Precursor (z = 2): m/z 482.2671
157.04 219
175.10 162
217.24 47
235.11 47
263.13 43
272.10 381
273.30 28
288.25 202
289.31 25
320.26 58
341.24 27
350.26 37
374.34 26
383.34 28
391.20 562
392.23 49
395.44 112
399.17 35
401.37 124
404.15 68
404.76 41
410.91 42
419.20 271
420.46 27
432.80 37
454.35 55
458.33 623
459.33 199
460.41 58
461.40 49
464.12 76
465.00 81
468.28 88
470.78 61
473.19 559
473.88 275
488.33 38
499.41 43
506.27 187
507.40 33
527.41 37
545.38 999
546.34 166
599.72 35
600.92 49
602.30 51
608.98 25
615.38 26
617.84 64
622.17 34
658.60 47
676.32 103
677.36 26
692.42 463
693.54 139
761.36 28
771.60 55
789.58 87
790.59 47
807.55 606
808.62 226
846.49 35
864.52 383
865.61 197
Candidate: VGDFSGLLR, 99%
Modified residues: none; Elemental formula: C43H70N12O13; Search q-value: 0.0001; Measured neutral mass: 962.520 Da; Order not fixed by the main ion series: none
Fragment matches:
b_2: 157.04
y_1: 175.10
b_3: 272.10
y_2: 288.25
y_3-H2O: 383.34
y_7-H2O^2: 395.44
y_3: 401.37
b_4: 419.20
y_8^2: 432.80
y_4: 458.33
y_4 isotope: 459.33
parent-H2O^2: 473.19
b_5-H2O: 488.33
b_5: 506.27
b_5 isotope: 507.40
y_5-H2O: 527.41
y_5: 545.38
y_5 isotope: 546.34
b_7: 676.32
b_7 isotope: 677.36
y_6: 692.42
y_6 isotope: 693.54
b_8: 789.58
b_8 isotope: 790.59
y_7: 807.55
y_7 isotope: 808.62
y_8-H2O: 846.49
y_8: 864.52
y_8 isotope: 865.61

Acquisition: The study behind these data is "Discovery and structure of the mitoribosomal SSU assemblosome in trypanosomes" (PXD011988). This sample is of Trypanosoma brucei brucei TREU927 origin. Proteolysis was carried out with trypsin. The spectra were recorded on LTQ Orbitrap Elite. Fragments were measured at unit resolution, so match them within 0.5 m/z.